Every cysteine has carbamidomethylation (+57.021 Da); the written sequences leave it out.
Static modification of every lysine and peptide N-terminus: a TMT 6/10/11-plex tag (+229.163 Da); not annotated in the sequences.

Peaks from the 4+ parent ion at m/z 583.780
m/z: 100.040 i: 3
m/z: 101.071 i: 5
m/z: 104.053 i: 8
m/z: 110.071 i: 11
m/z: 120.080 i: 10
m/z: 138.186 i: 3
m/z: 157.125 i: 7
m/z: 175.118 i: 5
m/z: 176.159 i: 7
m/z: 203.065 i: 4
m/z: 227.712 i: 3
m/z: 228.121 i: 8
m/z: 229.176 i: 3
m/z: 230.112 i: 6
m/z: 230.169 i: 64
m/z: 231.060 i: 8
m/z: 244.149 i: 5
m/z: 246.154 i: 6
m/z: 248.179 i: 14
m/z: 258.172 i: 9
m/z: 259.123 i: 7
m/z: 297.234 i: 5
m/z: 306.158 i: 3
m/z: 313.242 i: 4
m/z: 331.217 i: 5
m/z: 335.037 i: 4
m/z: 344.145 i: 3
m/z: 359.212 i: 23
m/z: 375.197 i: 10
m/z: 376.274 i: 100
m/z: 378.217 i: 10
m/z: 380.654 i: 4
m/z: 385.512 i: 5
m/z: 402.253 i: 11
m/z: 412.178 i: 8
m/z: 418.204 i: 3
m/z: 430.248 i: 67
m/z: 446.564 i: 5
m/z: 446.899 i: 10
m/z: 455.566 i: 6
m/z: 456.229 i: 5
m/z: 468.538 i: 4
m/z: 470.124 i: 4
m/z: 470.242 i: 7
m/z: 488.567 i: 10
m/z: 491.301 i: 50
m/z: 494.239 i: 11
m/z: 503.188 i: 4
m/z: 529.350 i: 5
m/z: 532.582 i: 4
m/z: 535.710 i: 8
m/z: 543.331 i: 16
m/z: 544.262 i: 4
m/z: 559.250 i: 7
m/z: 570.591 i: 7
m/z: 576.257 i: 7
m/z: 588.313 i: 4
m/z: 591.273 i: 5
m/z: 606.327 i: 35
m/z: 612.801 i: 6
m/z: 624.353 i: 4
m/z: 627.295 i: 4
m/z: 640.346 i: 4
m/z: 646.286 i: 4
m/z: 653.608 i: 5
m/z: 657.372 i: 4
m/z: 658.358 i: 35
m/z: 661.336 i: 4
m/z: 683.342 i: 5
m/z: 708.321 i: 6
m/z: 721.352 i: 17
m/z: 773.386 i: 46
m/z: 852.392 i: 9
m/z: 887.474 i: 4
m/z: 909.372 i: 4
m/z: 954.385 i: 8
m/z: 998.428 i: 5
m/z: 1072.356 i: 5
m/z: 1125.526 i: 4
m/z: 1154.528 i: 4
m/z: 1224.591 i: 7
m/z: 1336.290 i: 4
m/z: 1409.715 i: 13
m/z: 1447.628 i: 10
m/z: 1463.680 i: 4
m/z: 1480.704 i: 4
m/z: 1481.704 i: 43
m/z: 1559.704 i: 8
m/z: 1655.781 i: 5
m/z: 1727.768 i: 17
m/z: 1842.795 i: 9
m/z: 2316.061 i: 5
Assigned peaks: y1 (376.274); b2 (430.248); cleaved tag (230.169); y2 (491.301); b5 (773.386); y3 (606.327); b4 (658.358); b1 (359.212); y4 (721.352); b3 (543.331); a2 (402.253); y5 (852.392); y11 (1559.704); M immonium (104.053); int. DD (231.060); int. TQ (230.112); y2^2 (246.154); a1 (331.217); Q immonium (101.071); b11-NH3 (1463.680); b11 (1480.704); y6^2 (503.188); b4-H2O (640.346); int. DD-CO (203.065); y3-H2O (588.313); int. IDD (344.145)
Rank 1: EAIDDLTQVIDMDDDK with a calcium ion in place of two protons (+37.947 Da); the site is not settled
Posterior probability: 90%

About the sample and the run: The specimen is from Nematostella vectensis. Sample details: material: decellularized mesoglea (extracellular matrix). The proteins were cleaved with trypsin. Measurements were performed with Q Exactive as the instrument.